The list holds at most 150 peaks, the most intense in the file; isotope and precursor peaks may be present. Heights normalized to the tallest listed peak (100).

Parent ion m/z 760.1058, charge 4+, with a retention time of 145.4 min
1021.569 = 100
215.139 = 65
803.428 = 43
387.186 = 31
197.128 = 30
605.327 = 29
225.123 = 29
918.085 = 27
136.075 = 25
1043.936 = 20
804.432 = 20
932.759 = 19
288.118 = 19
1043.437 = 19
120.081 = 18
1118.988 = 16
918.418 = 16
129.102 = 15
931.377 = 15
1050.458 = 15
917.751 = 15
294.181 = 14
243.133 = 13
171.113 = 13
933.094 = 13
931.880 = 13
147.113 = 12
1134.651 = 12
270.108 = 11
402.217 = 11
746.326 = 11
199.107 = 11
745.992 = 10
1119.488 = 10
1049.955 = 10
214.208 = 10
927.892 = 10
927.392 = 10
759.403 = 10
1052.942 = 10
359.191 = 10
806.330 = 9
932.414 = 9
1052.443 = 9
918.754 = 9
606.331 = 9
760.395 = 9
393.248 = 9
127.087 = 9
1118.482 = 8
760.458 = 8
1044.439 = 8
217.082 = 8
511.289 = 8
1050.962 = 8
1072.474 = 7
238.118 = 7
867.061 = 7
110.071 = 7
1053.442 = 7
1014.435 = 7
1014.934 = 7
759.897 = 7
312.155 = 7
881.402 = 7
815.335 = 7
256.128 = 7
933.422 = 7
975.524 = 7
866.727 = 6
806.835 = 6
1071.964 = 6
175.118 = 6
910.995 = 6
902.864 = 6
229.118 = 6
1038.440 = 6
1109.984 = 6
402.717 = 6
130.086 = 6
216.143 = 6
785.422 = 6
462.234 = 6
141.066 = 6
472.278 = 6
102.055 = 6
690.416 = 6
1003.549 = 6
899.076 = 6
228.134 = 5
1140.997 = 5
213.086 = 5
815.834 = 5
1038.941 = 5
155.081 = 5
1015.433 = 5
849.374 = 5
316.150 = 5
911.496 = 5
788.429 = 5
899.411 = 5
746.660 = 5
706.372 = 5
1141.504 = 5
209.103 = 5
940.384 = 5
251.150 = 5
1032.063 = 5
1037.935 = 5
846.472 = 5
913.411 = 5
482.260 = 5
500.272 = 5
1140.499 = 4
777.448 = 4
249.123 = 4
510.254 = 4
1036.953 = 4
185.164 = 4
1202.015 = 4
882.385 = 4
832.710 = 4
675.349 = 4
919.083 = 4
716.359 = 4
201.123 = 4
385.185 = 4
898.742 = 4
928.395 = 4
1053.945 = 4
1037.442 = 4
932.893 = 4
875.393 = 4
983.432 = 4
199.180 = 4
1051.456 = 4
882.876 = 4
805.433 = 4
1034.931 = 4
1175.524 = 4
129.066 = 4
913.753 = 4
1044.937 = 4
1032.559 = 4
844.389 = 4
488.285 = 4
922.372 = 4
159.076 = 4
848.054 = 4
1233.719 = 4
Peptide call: ELGPTFIHAYTSC[Carbamidomethyl]NIEYSIPTPDVFK with a calcium ion in place of two protons (+37.947 Da) (unlocalised)
P(correct): 40%
Interpreted peaks: 102.055 = a1 | 110.071 = immonium H | 120.081 = immonium F | 129.102 = y1-H2O | 130.086 = y1-NH3 | 136.075 = immonium Y | 147.113 = y1 | 197.128 = y3 2+ | 215.139 = a2 | 216.143 = a2 isotope | 225.123 = b2-H2O | 238.118 = internal GPT-H2O | 243.133 = b2 | 256.128 = internal GPT | 294.181 = y2 | 312.155 = internal PDV | 393.248 = y3 | 402.217 = y7 2+ | 402.717 = y7 2+ isotope | 510.254 = internal PTPDV | 605.327 = y5 | 606.331 = y5 isotope | 706.372 = y6 | 785.422 = y7-H2O | 803.428 = y7 | 804.432 = y7 isotope | 805.433 = y7 2nd isotope | 844.389 = b15-NH3 2+ | 913.411 = y23 3+ | 927.392 = b16-H2O 2+ | 927.892 = b16-H2O 2+ isotope | 928.395 = b16-H2O 2+ 2nd isotope | 1003.549 = y9 | 1052.443 = b18-H2O 2+ | 1052.942 = b18-H2O 2+ isotope | 1053.442 = b18-H2O 2+ 2nd isotope | 1053.945 = b18-H2O 2+ 3rd isotope | 1071.964 = y18 2+ | 1072.474 = y18 2+ isotope | 1140.499 = y19 2+ | 1140.997 = y19 2+ isotope | 1141.504 = y19 2+ 2nd isotope

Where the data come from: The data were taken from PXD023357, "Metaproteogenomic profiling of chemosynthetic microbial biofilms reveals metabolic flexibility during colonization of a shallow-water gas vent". The proteins were cleaved with trypsin.